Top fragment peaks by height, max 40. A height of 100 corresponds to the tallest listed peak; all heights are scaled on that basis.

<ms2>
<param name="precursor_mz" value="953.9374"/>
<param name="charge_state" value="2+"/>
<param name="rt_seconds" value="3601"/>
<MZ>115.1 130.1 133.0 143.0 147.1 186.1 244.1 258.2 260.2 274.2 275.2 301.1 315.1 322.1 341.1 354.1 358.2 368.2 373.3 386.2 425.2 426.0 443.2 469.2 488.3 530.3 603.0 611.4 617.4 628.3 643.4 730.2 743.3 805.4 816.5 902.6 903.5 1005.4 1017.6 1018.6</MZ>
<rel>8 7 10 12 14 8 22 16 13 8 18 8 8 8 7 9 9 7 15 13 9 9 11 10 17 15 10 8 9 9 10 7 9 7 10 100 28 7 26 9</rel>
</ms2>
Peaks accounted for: 902.6: y8 | 903.5: y8 M+1 | 1017.6: y9 | 488.3: y4 | 258.2: b3 | 373.3: y3 | 147.1: y1 | 386.2: b4 | 260.2: y2 | 143.0: b2 | 443.2: b5 | 816.5: y15-H2O²⁺ | 743.3: b8 | 426.0: b5-NH3 | 628.3: b7 | 1018.6: y9 M+1 | 358.2: a4 | 425.2: b5-H2O | 617.4: y5 | 611.4: b7-NH3 | 115.1: a2 | 1005.4: b10 | 130.1: y1-NH3 | 368.2: b4-H2O | 805.4: y7
Rank 1: AADQGGQDFDPSTEDLIK
Certainty: very strong
Also possible: n/a
Modifications: none
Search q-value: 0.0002
Measured neutral mass: 1905.860 Da

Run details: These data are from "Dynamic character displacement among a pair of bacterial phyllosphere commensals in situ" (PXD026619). The study's record names Rhizobium sp. Leaf68 and Sphingomonas sp. Leaf257. Protease used: trypsin. MS2 spectra: HCD, acquired on Orbitrap Fusion. Fragment tolerance: 0.5 m/z.